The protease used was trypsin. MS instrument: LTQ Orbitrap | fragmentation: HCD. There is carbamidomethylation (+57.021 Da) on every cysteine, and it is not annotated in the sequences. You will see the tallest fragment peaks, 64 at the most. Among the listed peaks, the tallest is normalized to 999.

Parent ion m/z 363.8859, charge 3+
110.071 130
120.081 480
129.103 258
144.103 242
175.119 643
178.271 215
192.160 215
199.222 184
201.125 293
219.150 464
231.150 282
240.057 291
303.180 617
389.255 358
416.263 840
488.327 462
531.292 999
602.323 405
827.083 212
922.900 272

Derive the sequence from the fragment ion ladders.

Precursor at m/z 363.8859 and 3+, hence neutral mass 1088.636 Da.

y series read C-terminus first; origin at water plus a proton (19.018):
y1 175.119: +156.101 = R
y2 303.180: +128.061 = Q
y3 416.263: +113.083 = L/I
y4 531.292: +115.029 = D
y5 602.323: +71.031 = A
From the last y ion to the whole peptide (MH+): 487.32 = a stretch of undetermined residues

Reading the b ions from the N-terminus, with a proton (1.007) as the start:
b 389.255: +388.248 = a stretch of undetermined residues
b 488.327: +99.072 = V

The steps fix <388.248>VADLQR, where a mass stands for residues that they leave open. Mass does not tell L from I, so L stands for either.

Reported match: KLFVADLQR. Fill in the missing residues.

Gap 388.248 -> KLF (388.247)
Whole peptide: calculated 1088.634 Da, measured 1088.636.

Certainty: 99%
Fragment assignments: 120.081 F immonium, 175.119 y1, 303.180 y2, 389.255 b3, 416.263 y3, 488.327 b4, 531.292 y4, 602.323 y5